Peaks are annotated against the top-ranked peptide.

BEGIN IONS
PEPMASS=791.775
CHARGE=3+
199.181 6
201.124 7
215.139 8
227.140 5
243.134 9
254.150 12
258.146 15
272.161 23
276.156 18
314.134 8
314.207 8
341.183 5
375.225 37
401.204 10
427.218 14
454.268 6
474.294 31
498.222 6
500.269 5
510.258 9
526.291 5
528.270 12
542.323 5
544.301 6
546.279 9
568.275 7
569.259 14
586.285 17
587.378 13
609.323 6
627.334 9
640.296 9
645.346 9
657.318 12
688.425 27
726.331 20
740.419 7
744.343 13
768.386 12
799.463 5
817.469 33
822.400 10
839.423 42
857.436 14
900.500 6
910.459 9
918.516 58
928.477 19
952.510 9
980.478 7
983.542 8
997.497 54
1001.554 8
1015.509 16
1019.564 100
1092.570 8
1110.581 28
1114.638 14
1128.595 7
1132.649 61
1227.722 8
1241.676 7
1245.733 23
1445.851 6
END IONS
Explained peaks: y2 at 276.156 | y3 at 375.225 | y4 at 474.294 | y5 at 587.378 | y6 at 688.425 | y7 at 817.469 | y8 at 918.516 | y9 at 1019.564 | y10 at 1132.649 | y11 at 1245.733 | y13 at 1445.851 | b3 at 272.161 | b4 at 401.204 | b6 at 586.285 | b7 at 657.318 | b9 at 857.436 | b10 at 928.477 | b11 at 1015.509 | b12 at 1128.595 | b13 at 1241.676 | y2-H2O at 258.146 | y7-H2O at 799.463 | y8-H2O at 900.500 | y9-H2O at 1001.554 | y10-H2O at 1114.638 | y11-H2O at 1227.722 | b3-H2O at 254.150 | b5-NH3 at 498.222 | b6-H2O at 568.275 | b6-NH3 at 569.259 | b7-NH3 at 640.296 | b9-H2O at 839.423 | b10-H2O at 910.459 | b11-H2O at 997.497 | b12-H2O at 1110.581 | int. SI at 201.124 | int. LT at 215.139 | int. LE at 243.134 | int. SLL at 314.207
Best hit: SALENAASIASLLLTTETLVVEK
How sure: 0.99
Formula: C104H181N25O37
Theoretical neutral mass: 2372.3050 Da
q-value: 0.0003
From protein: Chaperonin GroEL (groL2, A0ABY3Z609)
Organism: Streptomyces rimosus
Neutral mass: 2372.303 Da
Residues whose order the peaks leave open: S1-L3, N5-A6, S8-I9, E22-K23

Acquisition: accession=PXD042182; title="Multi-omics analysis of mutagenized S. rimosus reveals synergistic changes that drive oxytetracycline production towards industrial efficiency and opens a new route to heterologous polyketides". Sample: Streptomyces rimosus subsp. rimosus. Glass-bead lysis in ammonium bicarbonate, trifluoroethanol, DTT/iodoacetamide, trypsin digestion, SepPak cleanup; nanoLC C18 67 min gradient on Q Exactive Plus, data-dependent top 10 HCD; MaxQuant label-free quantification. Sample conditions: material: cells. Proteolytic enzyme: trypsin. Note that fragments of known charge are reported as if singly charged.